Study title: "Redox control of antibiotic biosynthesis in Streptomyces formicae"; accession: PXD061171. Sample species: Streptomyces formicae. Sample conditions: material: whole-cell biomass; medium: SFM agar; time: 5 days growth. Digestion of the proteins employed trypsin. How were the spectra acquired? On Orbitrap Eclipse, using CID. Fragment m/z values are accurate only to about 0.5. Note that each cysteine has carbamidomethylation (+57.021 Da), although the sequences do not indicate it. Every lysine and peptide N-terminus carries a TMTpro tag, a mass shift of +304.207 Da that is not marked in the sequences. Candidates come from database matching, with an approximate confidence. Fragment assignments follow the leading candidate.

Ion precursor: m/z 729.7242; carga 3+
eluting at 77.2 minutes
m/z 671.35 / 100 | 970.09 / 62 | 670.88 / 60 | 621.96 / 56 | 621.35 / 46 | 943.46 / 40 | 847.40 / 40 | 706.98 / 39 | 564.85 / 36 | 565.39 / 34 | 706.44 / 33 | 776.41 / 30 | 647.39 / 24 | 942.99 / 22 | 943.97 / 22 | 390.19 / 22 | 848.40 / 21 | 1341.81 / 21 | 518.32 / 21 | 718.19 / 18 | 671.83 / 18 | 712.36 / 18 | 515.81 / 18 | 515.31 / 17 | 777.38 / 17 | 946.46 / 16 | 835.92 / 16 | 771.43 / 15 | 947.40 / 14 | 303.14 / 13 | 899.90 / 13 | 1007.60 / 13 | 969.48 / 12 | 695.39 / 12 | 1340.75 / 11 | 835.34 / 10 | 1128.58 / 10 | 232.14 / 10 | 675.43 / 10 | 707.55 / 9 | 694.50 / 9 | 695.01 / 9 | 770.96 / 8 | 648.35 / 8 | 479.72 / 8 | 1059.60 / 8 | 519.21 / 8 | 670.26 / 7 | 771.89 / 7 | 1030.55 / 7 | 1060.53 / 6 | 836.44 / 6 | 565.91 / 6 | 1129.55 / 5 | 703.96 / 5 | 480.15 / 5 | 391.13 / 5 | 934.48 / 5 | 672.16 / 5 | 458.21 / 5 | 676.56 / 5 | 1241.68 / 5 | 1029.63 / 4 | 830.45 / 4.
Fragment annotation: 232.14 is y(2)+, 303.14 is y(3)+, 390.19 is y(4)+, 518.32 is y(5)+, 647.39 is y(6)+, 776.41 is y(7)+, 847.40 is y(8)+, 946.46 is y(9)+, 1059.60 is y(10)+, 675.43 is b(4)+, 1029.63 is b(8)+, 515.31 is b(8)++, 1128.58 is b(9)+, 564.85 is b(9)++, 1241.68 is b(10)+, 621.35 is b(10)++, 1340.75 is b(11)+, 671.35 is b(11)++, 706.44 is b(12)++, 770.96 is b(13)++, 835.92 is b(14)++, 899.90 is b(15)++, 943.46 is b(16)++, 830.45 is y(8)-NH3+, 969.48 is b(17)-H2O++, 391.13 is y(4)+ 13C, 519.21 is y(5)+ 13C, 648.35 is y(6)+ 13C, 676.56 is b(4)+ 13C, 777.38 is y(7)+ 13C, 848.40 is y(8)+ 13C, 1060.53 is y(10)+ 13C, 1129.55 is b(9)+ 13C
Candidates, best first:
- AGELPEGAVLVAEEQSAGR | 90%
Modified residues: only the fixed ones
Molecular formula: C87[13C]7H156N24[15N]2O33
Calculated mass: 2186.1504 Da
Intensity explained: 53%
From protein: biotin--[biotin carboxyl-carrier protein] ligase (KY5_5063, A0A291QEE3)
Location: 55-73
Species: Streptomyces formicae
Neutral mass: 2186.151 Da